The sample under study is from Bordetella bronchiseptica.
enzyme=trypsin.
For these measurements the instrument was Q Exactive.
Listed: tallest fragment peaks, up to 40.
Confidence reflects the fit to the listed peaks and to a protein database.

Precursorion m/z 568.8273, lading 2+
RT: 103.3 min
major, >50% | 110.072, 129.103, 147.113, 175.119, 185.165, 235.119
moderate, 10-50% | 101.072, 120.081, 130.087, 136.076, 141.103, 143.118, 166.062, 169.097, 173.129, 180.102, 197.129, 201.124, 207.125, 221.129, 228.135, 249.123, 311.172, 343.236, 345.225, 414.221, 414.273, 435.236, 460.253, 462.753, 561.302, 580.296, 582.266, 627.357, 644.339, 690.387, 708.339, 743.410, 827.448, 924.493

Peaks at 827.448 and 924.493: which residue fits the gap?
Observed 97.045, residue mass 97.053, matched to proline (P).

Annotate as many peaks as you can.
147.113 -> y1 | 343.236 -> y3 | 414.273 -> y4 | 690.387 -> y6 | 827.448 -> y7 | 414.221 -> y7++ | 924.493 -> y8 | 462.753 -> y8++ | 129.103 -> y1-H2O | 130.087 -> y1-NH3 | 185.165 -> a2 | 582.266 -> internal-PHFEA | 110.072 -> immonium H | 120.081 -> immonium F

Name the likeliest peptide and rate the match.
{"LVPHFEAPVK": "99%"}

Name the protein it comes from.
Glutamine synthetase (glnA, A0ABR4RK06), residues 324 to 333.

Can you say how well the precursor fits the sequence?
Error in ppm: +0.9 (calculated m/z 568.8268).

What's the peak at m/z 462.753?
m/z 462.753, ion y8++, the last 8 residues (PHFEAPVK), charge 2+.

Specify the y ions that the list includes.
y1, y3, y4, y6, y7 and y8.